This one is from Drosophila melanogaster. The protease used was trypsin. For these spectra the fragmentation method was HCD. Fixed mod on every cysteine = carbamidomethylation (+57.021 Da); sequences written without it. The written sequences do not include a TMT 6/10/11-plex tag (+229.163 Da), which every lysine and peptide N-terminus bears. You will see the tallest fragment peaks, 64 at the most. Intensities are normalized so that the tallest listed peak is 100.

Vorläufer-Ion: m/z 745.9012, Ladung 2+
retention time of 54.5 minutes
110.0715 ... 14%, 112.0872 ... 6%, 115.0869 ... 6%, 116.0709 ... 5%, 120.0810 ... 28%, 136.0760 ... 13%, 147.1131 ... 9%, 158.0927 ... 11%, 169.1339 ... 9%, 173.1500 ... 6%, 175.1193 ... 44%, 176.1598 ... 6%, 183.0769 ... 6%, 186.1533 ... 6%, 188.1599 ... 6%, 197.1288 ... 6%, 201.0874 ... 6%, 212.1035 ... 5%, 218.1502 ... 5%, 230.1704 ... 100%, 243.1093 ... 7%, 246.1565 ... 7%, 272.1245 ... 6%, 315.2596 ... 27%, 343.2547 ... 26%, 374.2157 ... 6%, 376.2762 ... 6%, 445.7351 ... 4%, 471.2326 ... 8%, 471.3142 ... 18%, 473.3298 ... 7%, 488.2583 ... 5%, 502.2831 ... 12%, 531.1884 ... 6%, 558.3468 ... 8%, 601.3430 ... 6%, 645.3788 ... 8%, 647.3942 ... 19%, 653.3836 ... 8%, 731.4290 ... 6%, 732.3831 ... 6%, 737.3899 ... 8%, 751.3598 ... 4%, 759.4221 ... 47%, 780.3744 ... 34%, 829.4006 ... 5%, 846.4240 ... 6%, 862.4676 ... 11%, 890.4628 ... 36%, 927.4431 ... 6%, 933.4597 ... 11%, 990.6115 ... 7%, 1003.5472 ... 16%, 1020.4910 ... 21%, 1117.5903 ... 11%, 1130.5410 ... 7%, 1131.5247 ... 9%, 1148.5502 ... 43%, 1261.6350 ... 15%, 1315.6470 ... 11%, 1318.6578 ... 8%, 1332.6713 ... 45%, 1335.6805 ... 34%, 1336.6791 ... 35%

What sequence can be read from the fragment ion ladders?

Charge 2+ and m/z 745.9012 put the neutral mass of the precursor at 1489.788 Da.

y series | from C-terminus | start H2O + H+ (19.018):
y1 175.1193: +156.1015 = R
y2 246.1565: +71.0372 = A
y3 374.2157: +128.0592 = Q
y4 488.2583: +114.0426 = N
y5 601.3430: +113.0847 = L/I
y6 732.3831: +131.0401 = M
y7 846.4240: +114.0409 = N
y8 933.4597: +87.0357 = S
y9 1020.4910: +87.0313 = S
y10 1148.5502: +128.0592 = Q
The whole peptide (MH+) lies 342.24 above the last y ion, matching L/I with the terminal +229.16

We read the b series from the N-terminus, starting from a proton (1.007):
b1 343.2547: +342.2474 = L/I with the terminal +229.16
b2 471.3142: +128.0595 = Q
b3 558.3468: +87.0326 = S
b4 645.3788: +87.0320 = S
b5 759.4221: +114.0433 = N
b6 890.4628: +131.0407 = M
b7 1003.5472: +113.0844 = L/I
b8 1117.5903: +114.0431 = N
MH+ less water exceeds the last b ion by 355.19, corresponding to residues not identified by this step

The matched peptide reads IQSSNMLNQAR and has a calculated mass of 1489.787 Da. The mass differences alone cannot distinguish L from I.

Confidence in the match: high
Labelled peaks: imm. R-NH3 at 112.09, y(1)-NH3 at 158.09, y(1) at 175.12, whole tag at 230.17, int. NQ at 243.11, y(2) at 246.16, a(1) at 315.26, b(1) at 343.25, y(3) at 374.22, y(4)-NH3 at 471.23, b(2) at 471.31, y(4) at 488.26, b(3) at 558.35, y(5) at 601.34, b(4) at 645.38, a(5) at 731.43, y(6) at 732.38, p-NH3²⁺ at 737.39, b(5) at 759.42, y(7)-NH3 at 829.40, y(7) at 846.42, a(6) at 862.47, b(6) at 890.46, y(8) at 933.46, b(7) at 1003.55, y(9) at 1020.49, b(8) at 1117.59, y(10)-H2O at 1130.54, y(10)-NH3 at 1131.52, y(10) at 1148.55